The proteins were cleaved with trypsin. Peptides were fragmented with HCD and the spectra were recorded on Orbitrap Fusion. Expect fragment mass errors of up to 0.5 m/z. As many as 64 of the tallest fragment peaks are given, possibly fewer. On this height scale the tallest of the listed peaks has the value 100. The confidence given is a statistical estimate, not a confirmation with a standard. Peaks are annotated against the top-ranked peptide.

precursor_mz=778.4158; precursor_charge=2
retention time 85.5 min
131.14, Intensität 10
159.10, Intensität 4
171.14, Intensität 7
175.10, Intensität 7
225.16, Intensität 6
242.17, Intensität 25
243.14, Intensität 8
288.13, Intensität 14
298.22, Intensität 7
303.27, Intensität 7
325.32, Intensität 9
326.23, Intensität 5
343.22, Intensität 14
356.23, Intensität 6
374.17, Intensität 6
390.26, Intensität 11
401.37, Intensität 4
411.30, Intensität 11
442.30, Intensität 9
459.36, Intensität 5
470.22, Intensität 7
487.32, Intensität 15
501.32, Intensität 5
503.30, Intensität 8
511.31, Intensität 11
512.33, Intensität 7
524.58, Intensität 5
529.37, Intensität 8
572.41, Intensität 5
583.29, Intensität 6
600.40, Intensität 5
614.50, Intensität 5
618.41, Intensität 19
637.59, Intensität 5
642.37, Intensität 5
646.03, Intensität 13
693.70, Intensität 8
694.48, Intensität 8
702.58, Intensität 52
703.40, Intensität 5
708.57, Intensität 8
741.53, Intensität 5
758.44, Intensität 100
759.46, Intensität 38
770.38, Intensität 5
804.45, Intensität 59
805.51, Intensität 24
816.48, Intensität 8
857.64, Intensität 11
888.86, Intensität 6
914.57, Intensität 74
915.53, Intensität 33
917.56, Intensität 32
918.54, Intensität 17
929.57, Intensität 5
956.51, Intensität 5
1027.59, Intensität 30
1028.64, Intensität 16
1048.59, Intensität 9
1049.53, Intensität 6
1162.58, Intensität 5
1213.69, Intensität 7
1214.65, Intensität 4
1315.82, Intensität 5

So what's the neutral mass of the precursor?
Subtract 1.00728 from the m/z and multiply the result by 2: 1554.817 Da.

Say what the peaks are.
y1 +R	175.10
y3 +QS	390.26
y7	758.44
y8 +V	857.64
y9 +G	914.57
y10 +I	1027.59
y11 +W	1213.69
b2 +LQ	242.17
b3 +T	343.22
b4 +W	529.37
b5 +I	642.37
y4-H2O	487.32
b2-NH3	225.16
b3-H2O	325.32
b4-H2O	511.31
a4	501.32
a5	614.50
imm(W)	159.10
y7 iso1	759.46
y9 iso1	915.53
y10 iso1	1028.64
y11 iso1	1214.65

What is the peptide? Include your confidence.
  LQTWIGVPGVDQSR - 0.99